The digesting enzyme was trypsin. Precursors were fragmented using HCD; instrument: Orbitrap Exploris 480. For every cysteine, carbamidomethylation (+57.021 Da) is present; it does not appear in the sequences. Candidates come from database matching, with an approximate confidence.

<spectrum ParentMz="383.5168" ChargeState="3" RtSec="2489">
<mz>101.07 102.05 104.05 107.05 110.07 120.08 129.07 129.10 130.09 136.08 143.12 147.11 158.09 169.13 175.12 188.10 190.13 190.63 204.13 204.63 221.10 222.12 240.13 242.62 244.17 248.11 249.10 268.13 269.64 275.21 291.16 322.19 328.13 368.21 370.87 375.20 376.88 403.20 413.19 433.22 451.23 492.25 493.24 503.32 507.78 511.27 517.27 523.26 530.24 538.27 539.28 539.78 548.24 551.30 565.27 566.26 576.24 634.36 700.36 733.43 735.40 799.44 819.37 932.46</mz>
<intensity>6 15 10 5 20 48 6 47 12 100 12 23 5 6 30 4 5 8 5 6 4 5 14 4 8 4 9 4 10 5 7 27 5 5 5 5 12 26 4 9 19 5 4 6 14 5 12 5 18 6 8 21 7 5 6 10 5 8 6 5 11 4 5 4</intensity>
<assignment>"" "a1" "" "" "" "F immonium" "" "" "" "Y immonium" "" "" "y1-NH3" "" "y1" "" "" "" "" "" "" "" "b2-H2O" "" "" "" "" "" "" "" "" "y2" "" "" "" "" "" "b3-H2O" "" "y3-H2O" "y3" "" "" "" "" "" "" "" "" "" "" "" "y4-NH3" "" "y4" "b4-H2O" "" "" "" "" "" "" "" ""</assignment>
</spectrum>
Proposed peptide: EKYYNEFR
ID confidence: almost certain
Mods: none
Elemental formula: C53H73N13O16
Explained intensity: 42%
Backbone bonds with an ion: 4 of 7
Order not shown by the fragments: E1-Y4